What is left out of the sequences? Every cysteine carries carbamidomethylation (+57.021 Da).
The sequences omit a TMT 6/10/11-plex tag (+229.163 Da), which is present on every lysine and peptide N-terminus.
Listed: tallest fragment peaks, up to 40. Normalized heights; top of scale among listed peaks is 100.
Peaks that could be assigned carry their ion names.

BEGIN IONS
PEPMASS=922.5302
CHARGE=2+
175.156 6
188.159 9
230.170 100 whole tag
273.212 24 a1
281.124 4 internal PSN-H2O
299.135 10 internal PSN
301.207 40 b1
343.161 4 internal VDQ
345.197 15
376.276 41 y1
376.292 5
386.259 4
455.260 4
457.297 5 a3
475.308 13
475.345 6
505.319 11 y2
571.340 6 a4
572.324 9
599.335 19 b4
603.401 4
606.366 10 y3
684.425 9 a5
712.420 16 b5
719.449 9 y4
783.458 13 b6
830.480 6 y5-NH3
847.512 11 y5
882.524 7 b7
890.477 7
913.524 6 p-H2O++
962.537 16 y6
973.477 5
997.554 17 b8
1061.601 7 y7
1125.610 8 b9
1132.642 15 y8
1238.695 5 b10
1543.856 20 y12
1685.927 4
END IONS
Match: APSNIAVDQLTEK
Probability: 0.99
Mods: only the fixed ones
Formula: C75[13C]8H140N18[15N]2O26
Calculated monoisotopic mass: 1843.0457 Da
Mass error: +0.1 ppm
Explained intensity: 83%
Cleavages seen: 10 of 12
Source protein: Regulator of nonsense transcripts 1 (Upf1, Q9EPU0)
Position in protein: 527-539
Protein's organism: Mus musculus
Neutral mass: 1843.046 Da
Specificity: one end was not made by the enzyme
Stretches of unproven order: P2-N4

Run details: Source organism: Mus musculus. The enzyme used for digestion was trypsin. The mass spectrometer was Orbitrap Fusion Lumos.